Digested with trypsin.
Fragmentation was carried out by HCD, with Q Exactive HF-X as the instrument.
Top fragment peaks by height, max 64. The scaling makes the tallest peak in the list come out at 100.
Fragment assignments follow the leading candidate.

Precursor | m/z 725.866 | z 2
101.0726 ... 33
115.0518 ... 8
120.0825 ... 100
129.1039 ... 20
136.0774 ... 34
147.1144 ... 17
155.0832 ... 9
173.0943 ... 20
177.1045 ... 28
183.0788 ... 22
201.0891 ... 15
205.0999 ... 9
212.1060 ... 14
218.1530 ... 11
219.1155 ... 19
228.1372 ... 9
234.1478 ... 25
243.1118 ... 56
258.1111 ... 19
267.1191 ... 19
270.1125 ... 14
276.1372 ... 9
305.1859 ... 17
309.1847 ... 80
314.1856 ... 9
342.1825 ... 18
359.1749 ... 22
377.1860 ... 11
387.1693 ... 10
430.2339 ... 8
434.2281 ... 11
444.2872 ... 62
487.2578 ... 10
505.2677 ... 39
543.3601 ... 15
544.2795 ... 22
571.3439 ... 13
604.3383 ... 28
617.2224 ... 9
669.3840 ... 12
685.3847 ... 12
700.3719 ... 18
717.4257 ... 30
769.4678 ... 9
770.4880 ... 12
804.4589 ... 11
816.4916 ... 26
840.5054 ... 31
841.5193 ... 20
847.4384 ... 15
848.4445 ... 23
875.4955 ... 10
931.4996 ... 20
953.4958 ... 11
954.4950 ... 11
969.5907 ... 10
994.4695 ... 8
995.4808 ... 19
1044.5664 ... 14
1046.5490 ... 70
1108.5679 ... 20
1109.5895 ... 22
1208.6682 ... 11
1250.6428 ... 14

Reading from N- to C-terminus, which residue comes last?
It is lysine (K).

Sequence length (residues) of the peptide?
Residues: 14.

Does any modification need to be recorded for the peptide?
Yes; deamidation on N5.

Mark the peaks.
120.0825  immonium F
129.1039  y1-H2O
147.1144  y1
173.0943  a2
183.0788  b2-H2O
201.0891  b2
234.1478  y2
258.1111  b3
276.1372  internal AGF
305.1859  y3
387.1693  b4-H2O
434.2281  y4
487.2578  y5-H2O
505.2677  y5
604.3383  y6
617.2224  b6-H2O
717.4257  y7
816.4916  y8
1046.5490  y10
1250.6428  y12

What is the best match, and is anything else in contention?
1. EAGFN(+0.98)DVLVAEASK, 98%

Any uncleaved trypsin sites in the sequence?
No missed sites.